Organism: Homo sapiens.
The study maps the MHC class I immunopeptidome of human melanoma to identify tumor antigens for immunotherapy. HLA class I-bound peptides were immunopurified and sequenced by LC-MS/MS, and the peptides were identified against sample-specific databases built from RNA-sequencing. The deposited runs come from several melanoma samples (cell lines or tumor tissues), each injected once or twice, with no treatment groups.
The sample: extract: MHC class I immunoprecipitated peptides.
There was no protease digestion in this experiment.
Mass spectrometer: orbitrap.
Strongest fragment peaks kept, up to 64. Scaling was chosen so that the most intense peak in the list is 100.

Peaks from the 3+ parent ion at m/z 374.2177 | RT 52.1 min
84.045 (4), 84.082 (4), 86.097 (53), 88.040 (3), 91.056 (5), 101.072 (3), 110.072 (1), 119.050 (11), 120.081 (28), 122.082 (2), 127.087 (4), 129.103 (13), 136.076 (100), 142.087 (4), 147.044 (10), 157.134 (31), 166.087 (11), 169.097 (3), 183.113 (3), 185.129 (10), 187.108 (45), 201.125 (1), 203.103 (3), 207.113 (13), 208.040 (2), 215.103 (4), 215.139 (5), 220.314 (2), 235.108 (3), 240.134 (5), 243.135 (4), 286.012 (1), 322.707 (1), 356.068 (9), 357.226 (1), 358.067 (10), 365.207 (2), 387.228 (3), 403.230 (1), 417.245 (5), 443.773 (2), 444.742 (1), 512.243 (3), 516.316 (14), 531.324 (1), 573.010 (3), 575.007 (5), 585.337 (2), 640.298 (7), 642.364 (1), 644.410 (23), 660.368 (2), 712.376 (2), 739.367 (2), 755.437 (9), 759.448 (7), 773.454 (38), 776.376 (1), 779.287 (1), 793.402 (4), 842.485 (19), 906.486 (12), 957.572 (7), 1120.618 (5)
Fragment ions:
| m/z | ion |
|---|---|
| 84.045 | E-H2O immonium |
| 84.082 | K-NH3 immonium |
| 86.097 | L/I immonium |
| 136.076 | Y immonium |
| 157.134 | int. AI-CO |
| 185.129 | int. AI |
| 207.113 | a2 |
| 235.108 | b2 |
| 243.135 | y2-H2O |
| 322.707 | y5++ |
| 387.228 | y6++ |
| 417.245 | y3 |
| 443.773 | y7++ |
| 516.316 | y4 |
| 644.410 | y5 |
| 755.437 | y6-H2O |
| 773.454 | y6 |
| 842.485 | b7-H2O |
| 957.572 | y8 |
Peptide: YAIEKVREI
ID confidence: 0.99
Close rivals: n/a
Precursor mass error: +2.2 ppm
Explained intensity: 57%
Backbone bonds with an ion: 6 of 8
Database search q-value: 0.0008
Species: Homo sapiens